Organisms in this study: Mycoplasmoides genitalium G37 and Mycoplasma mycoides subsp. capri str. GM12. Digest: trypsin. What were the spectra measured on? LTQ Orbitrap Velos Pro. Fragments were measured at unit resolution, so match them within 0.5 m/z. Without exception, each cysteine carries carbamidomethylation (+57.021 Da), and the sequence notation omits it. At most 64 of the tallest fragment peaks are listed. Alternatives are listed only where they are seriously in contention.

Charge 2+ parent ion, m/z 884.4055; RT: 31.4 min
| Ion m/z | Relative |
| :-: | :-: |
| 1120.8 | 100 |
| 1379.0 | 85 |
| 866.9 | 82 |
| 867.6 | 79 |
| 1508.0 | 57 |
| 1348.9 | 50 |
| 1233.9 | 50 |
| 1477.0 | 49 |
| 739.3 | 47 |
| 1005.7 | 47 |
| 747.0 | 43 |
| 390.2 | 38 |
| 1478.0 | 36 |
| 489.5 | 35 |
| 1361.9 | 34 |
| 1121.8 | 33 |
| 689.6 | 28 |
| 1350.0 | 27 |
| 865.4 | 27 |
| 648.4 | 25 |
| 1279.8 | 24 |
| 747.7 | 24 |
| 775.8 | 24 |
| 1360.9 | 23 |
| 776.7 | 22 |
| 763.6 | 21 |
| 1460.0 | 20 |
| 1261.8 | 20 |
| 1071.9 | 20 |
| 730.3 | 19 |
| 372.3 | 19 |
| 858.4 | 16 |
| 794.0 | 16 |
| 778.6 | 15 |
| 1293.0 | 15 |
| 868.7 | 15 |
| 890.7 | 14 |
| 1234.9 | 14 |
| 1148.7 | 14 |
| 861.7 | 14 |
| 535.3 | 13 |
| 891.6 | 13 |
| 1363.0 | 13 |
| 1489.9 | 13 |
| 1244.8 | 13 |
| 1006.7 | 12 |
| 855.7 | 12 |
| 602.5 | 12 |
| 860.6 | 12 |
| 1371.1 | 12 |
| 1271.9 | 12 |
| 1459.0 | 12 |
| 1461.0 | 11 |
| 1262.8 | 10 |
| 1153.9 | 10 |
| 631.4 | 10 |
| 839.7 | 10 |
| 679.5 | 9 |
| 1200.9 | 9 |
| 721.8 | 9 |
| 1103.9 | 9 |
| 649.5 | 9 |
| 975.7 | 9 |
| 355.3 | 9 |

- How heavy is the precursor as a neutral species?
  A neutral mass of 1766.796 Da follows from (m/z − 1.00728) × 2.

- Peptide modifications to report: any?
  No.

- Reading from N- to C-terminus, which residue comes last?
  Asparagine [N].

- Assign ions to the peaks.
  y_4 489.5, y_5 602.5, y_6 689.6, y_7 776.7, y_8 890.7, y_9 1005.7, y_10 1120.8, y_11 1233.9, y_12 1348.9, y_13 1477.0, y_13^2 739.3, b_6 763.6, b_11 1279.8, b_12 1379.0, b_13 1508.0, y_13-H2O 1459.0, b_7-H2O 860.6, b_8-NH3 975.7, b_10-H2O 1148.7, b_11-H2O 1261.8, b_12-H2O 1360.9, b_12-NH3 1361.9, b_13-H2O 1489.9, y_9 isotope 1006.7, y_10 isotope 1121.8, y_11 isotope 1234.9, y_12 isotope 1350.0, b_12-NH3 isotope 1363.0, y_13 isotope 1478.0

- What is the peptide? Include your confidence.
  YQQDLDDNSSLVEKN, probability 99%

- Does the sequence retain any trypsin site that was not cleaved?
  The number of missed sites is 1: after K14.

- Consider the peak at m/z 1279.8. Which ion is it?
  The ion b_11 gives the peak at m/z 1279.8; it corresponds to the first 11 residues (YQQDLDDNSSL), charge 1+.